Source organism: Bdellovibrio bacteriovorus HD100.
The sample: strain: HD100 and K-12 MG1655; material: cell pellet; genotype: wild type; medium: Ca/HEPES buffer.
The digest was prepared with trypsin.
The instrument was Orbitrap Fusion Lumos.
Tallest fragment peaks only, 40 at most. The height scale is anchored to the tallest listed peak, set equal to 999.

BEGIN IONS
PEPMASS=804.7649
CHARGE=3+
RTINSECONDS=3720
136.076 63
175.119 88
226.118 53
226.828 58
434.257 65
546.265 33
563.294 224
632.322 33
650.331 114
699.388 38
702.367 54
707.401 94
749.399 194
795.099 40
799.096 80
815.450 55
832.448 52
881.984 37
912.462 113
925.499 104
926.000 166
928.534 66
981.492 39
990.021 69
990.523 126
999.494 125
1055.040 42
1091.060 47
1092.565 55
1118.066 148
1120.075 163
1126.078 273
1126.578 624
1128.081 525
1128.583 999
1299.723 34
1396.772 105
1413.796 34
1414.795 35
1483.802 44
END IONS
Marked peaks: 175.119 y1+, 1413.796 y12+, 707.401 y12++, 832.448 y14++, 881.984 y15++, 990.021 y17++, 434.257 b1+, 563.294 b2+, 650.331 b3+, 749.399 b4+, 912.462 b5+, 999.494 b6+, 925.499 b14++, 546.265 y4-NH3+, 702.367 y5-NH3+, 815.450 y6-NH3+, 928.534 y7-NH3+, 1299.723 y11-NH3+, 1396.772 y12-NH3+, 1483.802 y13-NH3+, 632.322 b3-H2O+, 981.492 b6-H2O+, 799.096 p-NH3+++, 136.076 imm. Y, 926.000 b14++ isotope, 990.523 y17++ isotope, 1414.795 y12+ isotope
Candidate: (+304.21)-EESVYSPQGSVLLRPQYR, probability 90%
PTMs: a TMTpro tag on the N-terminus
Intensity explained: 42%
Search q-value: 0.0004
Protein's organism: Bdellovibrio bacteriovorus
Precursor neutral mass: 2411.273 Da